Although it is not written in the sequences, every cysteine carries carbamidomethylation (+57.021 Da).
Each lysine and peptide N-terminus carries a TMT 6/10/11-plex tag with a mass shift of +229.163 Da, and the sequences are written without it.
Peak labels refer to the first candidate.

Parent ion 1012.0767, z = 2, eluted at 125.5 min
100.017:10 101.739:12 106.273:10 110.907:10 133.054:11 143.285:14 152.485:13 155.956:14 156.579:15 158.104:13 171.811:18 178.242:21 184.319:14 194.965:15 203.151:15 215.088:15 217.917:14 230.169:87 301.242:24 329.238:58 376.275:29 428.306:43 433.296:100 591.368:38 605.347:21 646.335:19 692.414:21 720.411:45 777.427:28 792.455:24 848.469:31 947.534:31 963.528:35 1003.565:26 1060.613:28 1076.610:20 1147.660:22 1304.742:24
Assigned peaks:
230.169 → whole tag
301.242 → a(1)
329.238 → b(1)
376.275 → y(1)
428.306 → b(2)
433.296 → y(2)
591.368 → b(3)
605.347 → y(4)
692.414 → a(4)
720.411 → b(4)
777.427 → y(6)
848.469 → b(6)
947.534 → b(7)
963.528 → y(8)
1003.565 → precursor-NH3²⁺
1060.613 → b(8)
1076.610 → y(9)
1147.660 → b(9)
Proposed sequence: VVYEAGVLSVTAGDGK
Probability correct: 99%
Competing matches: none found
PTMs: only the fixed ones
Calculated monoisotopic mass: 2022.1403 Da
Backbone bonds with an ion: 12 of 15
Source protein: Amidohydrolase-related domain-containing protein (DPYS, A0ABI7YJM2)
Protein positions: 462-477
Organism: Felis catus
Order taken from the database: A5-G6, T11-A12, G13-D14

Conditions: The sample material stems from Felis catus. Protease for the digest: trypsin. For these measurements the instrument was Orbitrap Fusion Lumos.